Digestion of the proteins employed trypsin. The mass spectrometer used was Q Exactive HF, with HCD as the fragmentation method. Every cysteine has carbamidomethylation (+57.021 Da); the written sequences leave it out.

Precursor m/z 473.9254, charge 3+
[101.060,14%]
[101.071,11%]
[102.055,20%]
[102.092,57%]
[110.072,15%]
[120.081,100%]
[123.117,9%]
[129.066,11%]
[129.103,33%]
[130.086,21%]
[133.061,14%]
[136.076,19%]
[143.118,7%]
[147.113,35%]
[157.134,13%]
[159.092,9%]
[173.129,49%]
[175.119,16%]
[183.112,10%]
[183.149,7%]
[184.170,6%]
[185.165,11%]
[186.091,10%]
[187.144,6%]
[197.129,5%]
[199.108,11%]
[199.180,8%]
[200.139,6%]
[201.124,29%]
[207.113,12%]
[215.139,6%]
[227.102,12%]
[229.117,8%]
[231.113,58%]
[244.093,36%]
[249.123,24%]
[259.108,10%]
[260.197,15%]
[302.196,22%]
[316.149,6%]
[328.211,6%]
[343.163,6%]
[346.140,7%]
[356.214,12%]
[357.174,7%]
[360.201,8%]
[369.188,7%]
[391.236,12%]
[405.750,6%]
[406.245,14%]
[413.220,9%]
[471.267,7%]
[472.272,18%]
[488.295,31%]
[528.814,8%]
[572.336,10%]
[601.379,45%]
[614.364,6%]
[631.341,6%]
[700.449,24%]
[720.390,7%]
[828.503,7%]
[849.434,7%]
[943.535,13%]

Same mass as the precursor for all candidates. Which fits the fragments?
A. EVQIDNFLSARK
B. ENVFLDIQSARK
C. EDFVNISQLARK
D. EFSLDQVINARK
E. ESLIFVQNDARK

Select D (EFSLDQVINARK). In terms of matched b and y ions, the counts are 3 for A, 3 for B, 1 for C, 9 for D and 1 for E.

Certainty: very high
Fragment assignments:
101.071 → imm. Q
102.055 → a1
120.081 → imm. F
129.103 → y1-H2O
130.086 → y1-NH3
147.113 → y1
249.123 → a2
259.108 → b2-H2O
316.149 → SLD internal
343.163 → DQV internal
346.140 → b3-H2O
406.245 → y7-NH3++
471.267 → y4-NH3
472.272 → y8++
488.295 → y4
528.814 → y9++
572.336 → y10++
601.379 → y5
700.449 → y6
828.503 → y7
943.535 → y8